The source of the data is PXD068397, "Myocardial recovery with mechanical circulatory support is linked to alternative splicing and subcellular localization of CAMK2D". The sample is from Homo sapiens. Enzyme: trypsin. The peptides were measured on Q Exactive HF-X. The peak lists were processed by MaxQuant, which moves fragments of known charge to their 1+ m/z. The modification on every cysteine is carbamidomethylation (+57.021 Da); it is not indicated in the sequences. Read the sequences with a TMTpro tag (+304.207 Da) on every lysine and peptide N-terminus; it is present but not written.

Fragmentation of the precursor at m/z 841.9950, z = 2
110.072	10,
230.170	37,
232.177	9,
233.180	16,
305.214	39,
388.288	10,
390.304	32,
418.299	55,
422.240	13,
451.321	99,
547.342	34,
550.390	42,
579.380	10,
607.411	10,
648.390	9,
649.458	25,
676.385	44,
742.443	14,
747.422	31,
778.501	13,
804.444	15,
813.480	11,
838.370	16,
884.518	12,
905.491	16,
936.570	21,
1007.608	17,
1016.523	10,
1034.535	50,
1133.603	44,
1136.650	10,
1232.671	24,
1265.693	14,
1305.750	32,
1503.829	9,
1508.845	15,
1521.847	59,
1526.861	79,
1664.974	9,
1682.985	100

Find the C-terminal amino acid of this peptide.
K (lysine).

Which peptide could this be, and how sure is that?
1) IQ[Deamidated]EAGTEVVK [firm, 99%]

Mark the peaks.
intact tag (305.214) | a1 (390.304) | b1 (418.299) | y1 (451.321) | b2 (547.342) | y2 (550.390) | a3 (648.390) | y3 (649.458) | b3 (676.385) | b4 (747.422) | y4 (778.501) | b5 (804.444) | b6 (905.491) | y6 (936.570) | y7 (1007.608) | b7-H2O (1016.523) | b7 (1034.535) | b8 (1133.603) | y8 (1136.650) | b9 (1232.671) | y9 (1265.693) | p (1682.985)